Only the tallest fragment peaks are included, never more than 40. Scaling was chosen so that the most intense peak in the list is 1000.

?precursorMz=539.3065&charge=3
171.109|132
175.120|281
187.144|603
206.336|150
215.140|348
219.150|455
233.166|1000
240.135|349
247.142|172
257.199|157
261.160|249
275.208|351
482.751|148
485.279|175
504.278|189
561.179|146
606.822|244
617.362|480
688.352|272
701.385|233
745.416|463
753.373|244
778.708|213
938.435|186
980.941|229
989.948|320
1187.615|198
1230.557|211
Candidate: LTITSQNLQLESLR
Reliability: highly likely
Also possible: none in contention
Mods: none; Calculated monoisotopic mass: 1614.8941 Da; Precursor error: +2.2 ppm; Matched intensity: 34%; Backbone bonds with an ion: 6 of 13; Protein: H-2 class II histocompatibility antigen gamma chain (Cd74, P04441); Residues: 64-77; Order not fixed by the main ion series: L1-T2, I3-T4, S5-L8, E11-L13
Assignments:
y_1+: 175.120
a_2+: 187.144
b_2+: 215.140
y_4+: 504.278
y_5+: 617.362
y_12++: 701.385
y_6+: 745.416
y_10+: 1187.615

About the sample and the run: The sample under study is from Mus musculus. Proteins were subjected to digestion with trypsin. Recorded with HCD fragmentation (instrument: Orbitrap Exploris 480).